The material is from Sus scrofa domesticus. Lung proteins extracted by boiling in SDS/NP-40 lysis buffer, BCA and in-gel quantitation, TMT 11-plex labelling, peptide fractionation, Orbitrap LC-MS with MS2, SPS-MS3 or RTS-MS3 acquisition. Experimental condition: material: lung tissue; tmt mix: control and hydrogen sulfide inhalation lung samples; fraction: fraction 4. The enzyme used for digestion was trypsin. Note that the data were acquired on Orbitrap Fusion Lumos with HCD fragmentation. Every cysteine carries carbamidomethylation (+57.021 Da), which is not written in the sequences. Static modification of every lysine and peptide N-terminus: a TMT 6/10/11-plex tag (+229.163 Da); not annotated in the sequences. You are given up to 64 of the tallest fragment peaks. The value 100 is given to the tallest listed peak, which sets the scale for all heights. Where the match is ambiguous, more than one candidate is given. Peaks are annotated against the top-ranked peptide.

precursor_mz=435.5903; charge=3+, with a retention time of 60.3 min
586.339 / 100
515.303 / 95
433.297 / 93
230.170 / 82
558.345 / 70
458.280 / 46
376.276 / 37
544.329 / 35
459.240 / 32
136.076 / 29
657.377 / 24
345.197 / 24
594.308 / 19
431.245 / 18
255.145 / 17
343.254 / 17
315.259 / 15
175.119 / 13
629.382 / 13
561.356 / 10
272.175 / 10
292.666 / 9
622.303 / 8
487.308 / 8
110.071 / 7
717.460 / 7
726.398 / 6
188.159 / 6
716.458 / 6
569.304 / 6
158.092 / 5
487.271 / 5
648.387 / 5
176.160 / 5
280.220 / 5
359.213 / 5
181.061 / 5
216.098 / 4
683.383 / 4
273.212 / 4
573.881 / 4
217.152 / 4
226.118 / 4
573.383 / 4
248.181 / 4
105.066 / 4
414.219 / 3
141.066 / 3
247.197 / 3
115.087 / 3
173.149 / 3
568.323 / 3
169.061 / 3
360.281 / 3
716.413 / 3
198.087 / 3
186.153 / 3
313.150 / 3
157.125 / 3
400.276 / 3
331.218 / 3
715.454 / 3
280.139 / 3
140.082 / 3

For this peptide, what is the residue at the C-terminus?
Lysine (K)

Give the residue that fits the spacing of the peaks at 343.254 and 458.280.
They sit 115.026 apart, and that matches aspartate (D) (residue mass 115.027).

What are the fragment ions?
376.276 y1 +K, 433.297 y2 +G, 217.152 y2++, 561.356 y3 +Q, 648.387 y4 +S, 343.254 b1 +I, 458.280 b2 +D, 515.303 b3 +G, 586.339 b4 +A, 657.377 b5 +A, 544.329 y3-NH3, 568.323 b4-H2O, 726.398 b6-H2O, 315.259 a1, 487.308 a3, 558.345 a4, 629.382 a5, 198.087 internal-SQ-H2O, 216.098 internal-SQ, 230.170 whole tag

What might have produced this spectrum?
IDGAASQGK
Assignment confidence: 0.99

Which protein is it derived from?
GTP-binding protein Rheb (RHEB, A0A8D1P6H1), residues 206 to 214; number of other genes with the same peptide: 11.

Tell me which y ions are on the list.
y1, y2, y3 and y4.

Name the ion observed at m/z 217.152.
The ion y2++ accounts for m/z 217.152: the last 2 residues (GK), charge 2+.

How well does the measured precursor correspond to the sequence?
The expected m/z is 435.5907, making the error -0.8 ppm.